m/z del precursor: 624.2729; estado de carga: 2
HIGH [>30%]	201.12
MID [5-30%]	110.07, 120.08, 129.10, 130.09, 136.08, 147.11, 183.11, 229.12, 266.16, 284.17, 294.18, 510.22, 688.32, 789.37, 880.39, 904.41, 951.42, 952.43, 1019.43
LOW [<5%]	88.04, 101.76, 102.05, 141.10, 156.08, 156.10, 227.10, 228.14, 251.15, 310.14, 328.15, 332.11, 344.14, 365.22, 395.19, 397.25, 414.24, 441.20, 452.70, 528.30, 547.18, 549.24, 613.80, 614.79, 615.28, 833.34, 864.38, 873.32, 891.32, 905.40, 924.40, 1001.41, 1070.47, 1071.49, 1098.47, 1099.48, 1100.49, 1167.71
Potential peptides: {"DLDDTC(cam)MLHK": 0.99}
Molecular formula: C50H82N14O19S2
Calculated mass: 1246.5322 Da
Precursor error: -0.8 ppm
Explained intensity: 68%
Cleavages seen: 8 of 9
From protein: Histone-lysine N-methyltransferase SETD2 (SETD2, Q9BYW2)
Position in protein: 731-740
Species: Homo sapiens
Precursor neutral mass: 1246.531 Da
Residues whose order the peaks leave open: D1-L2
Peak labels:
ion	m/z
a1	88.04
imm(H)	110.07
y1-H2O	129.10
y1-NH3	130.09
y1	147.11
a2	201.12
b2	229.12
internal LH	251.15
y2-H2O	266.16
y2	284.17
internal DDT	332.11
b3	344.14
y6++	395.19
y3	397.25
y7++	452.70
y8++	510.22
y4	528.30
y5	688.32
y6	789.37
y8-H2O	1001.41
y8	1019.43

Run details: Species of origin: Homo sapiens. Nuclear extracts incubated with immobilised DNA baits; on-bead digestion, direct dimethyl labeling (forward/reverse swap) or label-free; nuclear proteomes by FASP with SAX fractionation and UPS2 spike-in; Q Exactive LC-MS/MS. The sample: strain: K562; treatment: none (nuclear proteome); extract: nuclear extract, FASP digest; method: label-free, SAX fractionation; fraction: SAX pH 6. Protease: trypsin. The fragments were produced by HCD.